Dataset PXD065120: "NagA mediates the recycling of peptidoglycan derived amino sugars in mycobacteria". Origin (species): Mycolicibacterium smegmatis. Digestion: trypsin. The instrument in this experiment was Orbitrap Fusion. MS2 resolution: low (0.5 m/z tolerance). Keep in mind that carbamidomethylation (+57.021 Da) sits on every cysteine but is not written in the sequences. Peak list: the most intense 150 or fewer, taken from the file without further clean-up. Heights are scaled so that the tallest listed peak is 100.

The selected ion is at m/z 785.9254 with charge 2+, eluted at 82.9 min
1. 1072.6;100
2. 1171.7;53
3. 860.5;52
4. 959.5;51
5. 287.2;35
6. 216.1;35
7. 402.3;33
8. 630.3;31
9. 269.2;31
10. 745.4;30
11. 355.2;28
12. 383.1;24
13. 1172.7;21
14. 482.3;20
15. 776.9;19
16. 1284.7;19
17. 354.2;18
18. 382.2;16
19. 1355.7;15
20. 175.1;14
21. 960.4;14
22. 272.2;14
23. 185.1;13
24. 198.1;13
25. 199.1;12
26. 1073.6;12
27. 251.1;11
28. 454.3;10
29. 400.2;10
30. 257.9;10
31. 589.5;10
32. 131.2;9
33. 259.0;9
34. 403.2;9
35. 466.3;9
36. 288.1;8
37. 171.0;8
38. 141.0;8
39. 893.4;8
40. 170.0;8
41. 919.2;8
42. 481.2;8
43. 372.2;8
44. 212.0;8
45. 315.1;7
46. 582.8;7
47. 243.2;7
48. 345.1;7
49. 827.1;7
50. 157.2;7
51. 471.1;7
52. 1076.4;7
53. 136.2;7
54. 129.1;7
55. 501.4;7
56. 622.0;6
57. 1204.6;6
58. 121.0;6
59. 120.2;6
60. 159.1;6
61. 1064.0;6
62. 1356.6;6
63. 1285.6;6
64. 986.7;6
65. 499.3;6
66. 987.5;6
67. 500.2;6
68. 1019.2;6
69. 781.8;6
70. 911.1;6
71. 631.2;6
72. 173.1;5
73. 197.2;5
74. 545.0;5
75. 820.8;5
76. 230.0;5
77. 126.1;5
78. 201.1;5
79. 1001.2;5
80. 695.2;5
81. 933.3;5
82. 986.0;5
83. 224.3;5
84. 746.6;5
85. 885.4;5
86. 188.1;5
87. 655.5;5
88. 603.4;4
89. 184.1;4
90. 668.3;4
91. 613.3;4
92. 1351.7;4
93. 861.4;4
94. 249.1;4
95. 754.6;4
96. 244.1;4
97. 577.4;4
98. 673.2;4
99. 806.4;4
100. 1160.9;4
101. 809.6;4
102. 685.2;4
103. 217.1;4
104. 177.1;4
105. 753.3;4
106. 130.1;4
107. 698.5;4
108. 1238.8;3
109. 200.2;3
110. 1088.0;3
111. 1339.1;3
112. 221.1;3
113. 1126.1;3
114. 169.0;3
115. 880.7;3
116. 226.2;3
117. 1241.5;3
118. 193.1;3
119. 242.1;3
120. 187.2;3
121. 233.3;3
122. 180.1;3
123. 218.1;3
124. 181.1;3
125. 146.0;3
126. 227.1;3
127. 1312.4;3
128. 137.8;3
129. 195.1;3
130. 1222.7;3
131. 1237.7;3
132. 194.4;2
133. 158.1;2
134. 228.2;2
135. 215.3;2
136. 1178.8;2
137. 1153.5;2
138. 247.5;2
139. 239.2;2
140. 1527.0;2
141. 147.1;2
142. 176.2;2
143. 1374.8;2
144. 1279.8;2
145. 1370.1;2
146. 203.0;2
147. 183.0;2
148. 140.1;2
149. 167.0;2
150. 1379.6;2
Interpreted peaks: 175.1 y(1) +R, 402.3 y(4) +AGV, 630.3 y(6) +ID, 745.4 y(7) +D, 860.5 y(8) +D, 959.5 y(9) +V, 1072.6 y(10) +L, 1171.7 y(11) +V, 1284.7 y(12) +I, 1355.7 y(13) +A, 216.1 b(2) +QS, 287.2 b(3) +A, 400.2 b(4) +I, 613.3 y(6)-NH3, 198.1 b(2)-H2O, 269.2 b(3)-H2O, 382.2 b(4)-H2O, 383.1 b(4)-NH3, 482.3 b(5)-NH3, 1222.7 b(12)-H2O, 1279.8 b(13)-H2O, 188.1 a(2), 372.2 a(4), 776.9 precursor-H2O++, 403.2 y(4) isotope, 631.2 y(6) isotope, 746.6 y(7) isotope, 861.4 y(8) isotope, 960.4 y(9) isotope, 1073.6 y(10) isotope, 1172.7 y(11) isotope, 1285.6 y(12) isotope, 1356.6 y(13) isotope
Top candidate: QSAIVLVDDIDAGVR
Match confidence: firm
Elemental formula: C67H115N19O24; Mass error: +0.0 ppm; Matched intensity: 53%; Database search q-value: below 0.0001; Species: Mycolicibacterium smegmatis; Measured neutral mass: 1569.836 Da; Order not fixed by the main ion series: Q1-S2, I10-D11, A12-V14